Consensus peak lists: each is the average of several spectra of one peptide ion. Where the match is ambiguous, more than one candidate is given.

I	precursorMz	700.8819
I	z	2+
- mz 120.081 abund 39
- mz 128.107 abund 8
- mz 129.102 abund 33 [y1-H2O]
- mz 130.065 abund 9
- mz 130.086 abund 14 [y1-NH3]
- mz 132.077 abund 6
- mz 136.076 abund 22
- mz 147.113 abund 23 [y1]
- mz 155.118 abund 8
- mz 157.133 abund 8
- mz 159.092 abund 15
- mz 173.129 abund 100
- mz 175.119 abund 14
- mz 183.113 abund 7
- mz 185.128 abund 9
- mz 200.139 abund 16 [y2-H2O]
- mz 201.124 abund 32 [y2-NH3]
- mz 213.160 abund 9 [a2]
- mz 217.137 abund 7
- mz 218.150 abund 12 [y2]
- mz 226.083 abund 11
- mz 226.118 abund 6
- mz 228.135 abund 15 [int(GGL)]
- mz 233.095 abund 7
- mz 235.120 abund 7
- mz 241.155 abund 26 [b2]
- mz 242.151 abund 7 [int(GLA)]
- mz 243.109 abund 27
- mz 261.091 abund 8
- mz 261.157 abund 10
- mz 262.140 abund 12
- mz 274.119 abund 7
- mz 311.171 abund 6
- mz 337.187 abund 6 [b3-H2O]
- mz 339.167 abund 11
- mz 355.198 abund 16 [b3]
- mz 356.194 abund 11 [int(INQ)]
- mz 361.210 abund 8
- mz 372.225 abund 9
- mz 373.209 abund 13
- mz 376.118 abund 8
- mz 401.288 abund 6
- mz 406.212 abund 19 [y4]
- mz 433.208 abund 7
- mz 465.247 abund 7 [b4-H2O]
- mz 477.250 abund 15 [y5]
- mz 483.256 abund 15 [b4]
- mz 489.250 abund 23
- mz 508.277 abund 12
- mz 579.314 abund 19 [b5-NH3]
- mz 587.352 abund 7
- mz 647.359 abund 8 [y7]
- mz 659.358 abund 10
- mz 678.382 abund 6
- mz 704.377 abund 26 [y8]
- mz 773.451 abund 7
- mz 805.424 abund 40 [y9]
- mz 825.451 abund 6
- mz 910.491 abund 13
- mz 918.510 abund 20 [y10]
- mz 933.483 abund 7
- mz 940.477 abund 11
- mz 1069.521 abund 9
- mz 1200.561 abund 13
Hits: {"[Formyl]-VINQLTGGLAGMAK": 0.99}
Modified residues: formylation on the N-terminus
Calculated mass: 1399.7493 Da
Intensity explained: 42%
Bonds covered: 10 of 13

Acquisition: The sample was obtained from Escherichia coli. Fragmentation technique: HCD.